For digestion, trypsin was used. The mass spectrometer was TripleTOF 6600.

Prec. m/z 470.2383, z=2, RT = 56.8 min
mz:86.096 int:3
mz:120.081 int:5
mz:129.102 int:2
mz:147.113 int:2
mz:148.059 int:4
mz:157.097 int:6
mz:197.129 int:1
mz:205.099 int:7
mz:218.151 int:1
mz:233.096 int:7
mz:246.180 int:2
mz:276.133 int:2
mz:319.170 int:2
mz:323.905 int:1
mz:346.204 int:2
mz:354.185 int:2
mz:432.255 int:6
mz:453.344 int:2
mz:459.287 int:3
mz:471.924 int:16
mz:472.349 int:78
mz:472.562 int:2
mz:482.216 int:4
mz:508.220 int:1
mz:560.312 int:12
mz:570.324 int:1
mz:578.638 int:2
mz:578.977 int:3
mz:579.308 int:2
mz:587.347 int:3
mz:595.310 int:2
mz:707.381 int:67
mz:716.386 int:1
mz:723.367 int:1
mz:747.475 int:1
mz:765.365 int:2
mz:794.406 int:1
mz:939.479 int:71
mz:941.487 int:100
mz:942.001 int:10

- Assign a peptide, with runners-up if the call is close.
  TMFQLSGR
Reliability: 0.99

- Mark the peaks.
  319.170  y3
432.255  y4
560.312  y5
707.381  y6
233.096  b2
508.220  b4
765.365  b7
205.099  a2
86.096  Imm-L/I
120.081  Imm-F

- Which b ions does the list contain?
  b2, b4 and b7.

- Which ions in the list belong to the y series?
  y3, y4, y5 and y6.

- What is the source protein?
  Nicotinamidase-related amidase (SAMN04488487_0183, A0ABY1T4T0), residues 6 to 13; it is shared, with other genes numbering 33.